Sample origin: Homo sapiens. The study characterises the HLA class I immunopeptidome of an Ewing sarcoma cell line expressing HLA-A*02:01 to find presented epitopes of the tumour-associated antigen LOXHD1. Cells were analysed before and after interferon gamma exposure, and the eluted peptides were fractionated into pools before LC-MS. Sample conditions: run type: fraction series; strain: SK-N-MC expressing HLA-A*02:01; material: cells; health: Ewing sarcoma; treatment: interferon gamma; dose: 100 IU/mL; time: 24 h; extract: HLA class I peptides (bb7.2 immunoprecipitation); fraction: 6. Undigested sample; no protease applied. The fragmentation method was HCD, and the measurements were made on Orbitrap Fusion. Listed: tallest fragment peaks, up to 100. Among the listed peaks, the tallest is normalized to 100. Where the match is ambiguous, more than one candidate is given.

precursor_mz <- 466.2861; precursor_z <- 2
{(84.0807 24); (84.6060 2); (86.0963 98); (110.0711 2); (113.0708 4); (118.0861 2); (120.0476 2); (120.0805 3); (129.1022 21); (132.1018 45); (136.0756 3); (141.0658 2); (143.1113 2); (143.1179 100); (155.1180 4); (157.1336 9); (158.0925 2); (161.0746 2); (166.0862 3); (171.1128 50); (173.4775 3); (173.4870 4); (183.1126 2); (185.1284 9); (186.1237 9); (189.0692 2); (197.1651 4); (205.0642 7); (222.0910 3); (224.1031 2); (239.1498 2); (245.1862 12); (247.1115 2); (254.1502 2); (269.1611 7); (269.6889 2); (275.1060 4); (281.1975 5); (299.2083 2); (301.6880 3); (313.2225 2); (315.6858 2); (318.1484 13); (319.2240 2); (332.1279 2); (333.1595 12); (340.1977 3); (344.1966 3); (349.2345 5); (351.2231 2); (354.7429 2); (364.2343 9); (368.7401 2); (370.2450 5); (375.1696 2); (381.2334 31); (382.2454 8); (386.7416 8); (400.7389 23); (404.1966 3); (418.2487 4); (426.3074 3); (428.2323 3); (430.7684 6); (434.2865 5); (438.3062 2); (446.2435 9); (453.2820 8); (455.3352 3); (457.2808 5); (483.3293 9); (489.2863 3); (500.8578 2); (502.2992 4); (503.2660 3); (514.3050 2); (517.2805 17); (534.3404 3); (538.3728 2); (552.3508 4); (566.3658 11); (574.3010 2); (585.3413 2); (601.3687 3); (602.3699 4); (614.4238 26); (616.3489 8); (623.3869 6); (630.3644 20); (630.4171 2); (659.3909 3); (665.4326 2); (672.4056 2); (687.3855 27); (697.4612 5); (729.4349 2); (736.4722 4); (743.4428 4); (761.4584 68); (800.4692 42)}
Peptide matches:
1. AVM[Oxidation]GKIALI - confident, 99%
Modified residues: oxidation on M3
Precursor error: +0.5 ppm
Matched intensity: 73%
Cleavages seen: 8 of 8
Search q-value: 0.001
Species: Homo sapiens
Observed mass: 930.558 Da
Residues the ladder does not order: none
Peak labels: a2+ (143.1179) | Imm-L/I (86.0963) | y7+ (761.4584) | b2+ (171.1128) | y1+ (132.1018) | b8+ (800.4692) | y7++ (381.2334) | b7+ (687.3855) | y6+ (614.4238) | Imm-K-NH3 (84.0807) | b8++ (400.7389) | b3+ (318.1484) | y2+ (245.1862) | int M[Oxidation]GK (333.1595) | int M[Oxidation]GKI (446.2435) | int IA-CO (157.1336) | int IA (185.1284) | int GK (186.1237) | b6+ (616.3489) | int M[Oxidation]G (205.0642) | b7-CH4SO+ (623.3869) | y8++ (430.7684) | y7-CH4SO++ (349.2345) | int GKIA (370.2450) | precursor-H2O++ (457.2808) | y7-CH4SO+ (697.4612) | precursor-CH4SO++ (434.2865) | b6-CH4SO+ (552.3508) | b8-CH4SO+ (736.4722) | b5+ (503.2660) | b7++ (344.1966) | a7+ (659.3909) | int KIAL (426.3074) | int VM[Oxidation] (247.1115) | b4+ (375.1696) | b3-CH4SO+ (254.1502) | int GKI (299.2083) | int KIA (313.2225)